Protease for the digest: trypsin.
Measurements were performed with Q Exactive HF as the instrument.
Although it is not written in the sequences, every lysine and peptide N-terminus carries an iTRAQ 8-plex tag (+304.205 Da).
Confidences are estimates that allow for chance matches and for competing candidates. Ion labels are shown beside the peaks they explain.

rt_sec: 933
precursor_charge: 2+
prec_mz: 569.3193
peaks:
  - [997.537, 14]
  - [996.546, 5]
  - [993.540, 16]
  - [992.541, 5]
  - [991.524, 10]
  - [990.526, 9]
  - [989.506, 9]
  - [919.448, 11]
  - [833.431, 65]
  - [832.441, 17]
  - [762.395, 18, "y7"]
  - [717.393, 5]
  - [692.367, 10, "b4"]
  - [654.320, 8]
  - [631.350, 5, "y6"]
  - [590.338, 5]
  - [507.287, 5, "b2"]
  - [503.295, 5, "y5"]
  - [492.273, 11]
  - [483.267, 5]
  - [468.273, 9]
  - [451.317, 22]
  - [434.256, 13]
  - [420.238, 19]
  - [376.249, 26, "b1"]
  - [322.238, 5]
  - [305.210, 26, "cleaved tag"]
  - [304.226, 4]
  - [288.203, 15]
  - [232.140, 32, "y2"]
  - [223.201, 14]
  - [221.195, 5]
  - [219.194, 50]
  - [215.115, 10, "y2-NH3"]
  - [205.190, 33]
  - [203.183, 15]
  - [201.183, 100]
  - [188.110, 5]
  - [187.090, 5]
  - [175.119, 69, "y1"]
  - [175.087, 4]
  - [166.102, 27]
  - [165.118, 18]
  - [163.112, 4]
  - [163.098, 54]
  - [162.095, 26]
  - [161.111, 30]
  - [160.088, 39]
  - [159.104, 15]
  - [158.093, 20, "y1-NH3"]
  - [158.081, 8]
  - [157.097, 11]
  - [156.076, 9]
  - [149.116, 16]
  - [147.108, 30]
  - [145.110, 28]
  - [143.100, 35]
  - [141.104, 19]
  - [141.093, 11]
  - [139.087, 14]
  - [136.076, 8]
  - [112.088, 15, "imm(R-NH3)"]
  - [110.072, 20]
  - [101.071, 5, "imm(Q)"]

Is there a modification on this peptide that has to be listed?
No modifications to list.

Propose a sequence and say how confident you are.
AMQGLTGR
Confidence: very strong
Other candidates: none

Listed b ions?
b1, b2 and b4.

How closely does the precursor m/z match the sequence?
Against the calculated m/z of 569.3212, the error is -3.4 ppm.

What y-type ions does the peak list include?
y1, y2, y5, y6 and y7.

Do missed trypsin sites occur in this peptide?
It has none.